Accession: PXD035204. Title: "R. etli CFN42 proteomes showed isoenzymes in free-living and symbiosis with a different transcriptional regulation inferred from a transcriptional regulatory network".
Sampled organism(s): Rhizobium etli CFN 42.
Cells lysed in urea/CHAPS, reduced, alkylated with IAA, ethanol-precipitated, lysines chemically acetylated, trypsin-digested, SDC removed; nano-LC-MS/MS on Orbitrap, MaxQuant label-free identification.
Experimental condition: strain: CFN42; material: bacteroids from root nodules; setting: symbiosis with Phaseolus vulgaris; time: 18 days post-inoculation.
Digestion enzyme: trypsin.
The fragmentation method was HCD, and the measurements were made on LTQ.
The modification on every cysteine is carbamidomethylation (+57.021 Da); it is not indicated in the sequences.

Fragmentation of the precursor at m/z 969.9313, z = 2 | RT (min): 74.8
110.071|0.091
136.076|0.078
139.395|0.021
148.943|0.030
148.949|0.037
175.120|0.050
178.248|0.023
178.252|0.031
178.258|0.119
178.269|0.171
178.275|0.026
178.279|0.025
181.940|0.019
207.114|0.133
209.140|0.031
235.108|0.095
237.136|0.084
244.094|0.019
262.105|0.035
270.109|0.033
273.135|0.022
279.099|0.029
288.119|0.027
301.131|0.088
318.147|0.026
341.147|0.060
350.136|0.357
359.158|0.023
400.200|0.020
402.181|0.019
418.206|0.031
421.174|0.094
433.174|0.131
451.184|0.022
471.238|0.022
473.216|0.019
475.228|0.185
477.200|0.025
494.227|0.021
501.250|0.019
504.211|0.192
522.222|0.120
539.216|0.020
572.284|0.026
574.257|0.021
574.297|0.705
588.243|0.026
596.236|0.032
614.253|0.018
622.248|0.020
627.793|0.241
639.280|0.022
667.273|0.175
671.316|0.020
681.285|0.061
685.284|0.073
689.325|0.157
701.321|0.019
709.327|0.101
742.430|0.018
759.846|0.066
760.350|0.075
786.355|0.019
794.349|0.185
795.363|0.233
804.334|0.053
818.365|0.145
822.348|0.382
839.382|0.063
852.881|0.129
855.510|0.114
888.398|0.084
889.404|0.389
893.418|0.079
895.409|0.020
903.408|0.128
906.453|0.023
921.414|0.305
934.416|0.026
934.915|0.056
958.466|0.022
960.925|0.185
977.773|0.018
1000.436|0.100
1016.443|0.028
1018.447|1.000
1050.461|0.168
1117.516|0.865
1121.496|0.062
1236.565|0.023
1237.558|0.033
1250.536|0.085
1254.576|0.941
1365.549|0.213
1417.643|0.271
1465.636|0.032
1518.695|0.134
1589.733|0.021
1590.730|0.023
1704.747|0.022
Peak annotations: 1018.447 y9, 1254.576 y11, 1117.516 y10, 574.297 y5, 889.404 y8, 822.348 b7, 350.136 b3, 921.414 b8, 1417.643 y12, 627.793 y11²⁺, 795.363 y14²⁺, 504.211 b5-H2O, 960.925 prec-H2O²⁺, 475.228 y4, 794.349 a7, 667.273 b6-H2O, 1050.461 b9, 689.325 y6, 818.365 y7, 1518.695 y13, 207.114 a2, 852.881 y15²⁺, 903.408 b16²⁺, 522.222 b5, 709.327 y12²⁺, 1000.436 y9-H2O, 235.108 b2, 421.174 b4, 110.071 immonium H, 301.131 int(YH), 1250.536 b11, 237.136 int(HV), 893.418 a8, 136.076 immonium Y, 760.350 y13²⁺ M+1, 685.284 b6, 759.846 y13²⁺, 839.382 b15²⁺, 1121.496 b10, 934.915 y16²⁺ M+1, 804.334 b7-H2O, 262.105 y2, 270.109 int(DAT-H2O), 1237.558 y11-NH3, 418.206 y3, 209.140 int(HV-CO), 279.099 int(YD), 288.119 int(DAT), 934.416 y16²⁺, 1590.730 y14 M+1, 1236.565 y11-H2O, 273.135 int(YH-CO), 451.184 int(YDAT), 1704.747 y15, 494.227 a5, 1589.733 y14, 671.316 y6-H2O, 400.200 y3-H2O, 244.094 y2-H2O, 501.250 int(TYHV), 473.216 int(ATYH), 786.355 y14-H2O²⁺, 402.181 int(TYH)
Ranking:
- AYDATYHVEAEDVGRQD - firm, 99%
PTMs: none | Chemical formula: C82H119N23O32 | Error: +4.6 ppm | Intensity explained: 85% | Bonds covered: 16 of 16 | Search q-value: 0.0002 | Observed mass: 1937.848 Da | Order not fixed by the main ion series: none